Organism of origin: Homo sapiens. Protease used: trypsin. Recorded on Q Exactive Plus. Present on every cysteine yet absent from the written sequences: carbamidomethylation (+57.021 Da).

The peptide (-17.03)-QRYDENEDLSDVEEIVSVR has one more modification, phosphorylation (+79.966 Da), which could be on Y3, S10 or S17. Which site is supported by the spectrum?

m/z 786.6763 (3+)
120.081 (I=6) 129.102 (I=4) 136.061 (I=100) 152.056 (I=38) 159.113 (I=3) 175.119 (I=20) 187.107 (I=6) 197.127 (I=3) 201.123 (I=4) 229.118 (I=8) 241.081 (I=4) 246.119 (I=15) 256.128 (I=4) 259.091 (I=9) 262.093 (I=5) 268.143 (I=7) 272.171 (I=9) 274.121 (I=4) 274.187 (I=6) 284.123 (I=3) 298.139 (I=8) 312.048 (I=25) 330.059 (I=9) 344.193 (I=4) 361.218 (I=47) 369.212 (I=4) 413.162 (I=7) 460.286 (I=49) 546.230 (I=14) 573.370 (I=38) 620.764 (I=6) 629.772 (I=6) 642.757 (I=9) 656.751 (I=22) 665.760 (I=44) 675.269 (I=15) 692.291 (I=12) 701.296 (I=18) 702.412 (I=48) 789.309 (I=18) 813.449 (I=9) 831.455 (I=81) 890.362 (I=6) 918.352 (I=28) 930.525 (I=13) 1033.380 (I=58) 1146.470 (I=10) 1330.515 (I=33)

The peptide is (-17.03)-QRYDENEDLS(+79.97)DVEEIVSVR; the site is S10. There is a fit between b6 at 789.309, b7 at 918.352 and b8 at 1033.380 and S10, and none between b6 at 789.309, b7 at 918.352 and b8 at 1033.380 and Y3. Supporting ion data: y4 at 460.286, y6 at 702.412 and y7 at 831.455. Fit: S10, not S17.

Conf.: firm, 99%
Peaks accounted for: 159.11: int. VS-CO; 175.12: y1; 187.11: int. VS; 201.12: int. DL-CO; 229.12: int. DL; 241.08: int. EE-H2O; 259.09: int. EE; 268.14: b2; 274.19: y2; 344.19: y3-NH3; 361.22: y3; 460.29: y4; 546.23: b4; 573.37: y5; 665.76: b11-H3PO4++; 675.27: b5; 702.41: y6; 789.31: b6; 813.45: y7-H2O; 831.46: y7; 890.36: a7; 918.35: b7; 930.53: y8; 1033.38: b8; 1146.47: b9; 1330.52: b11-H3PO4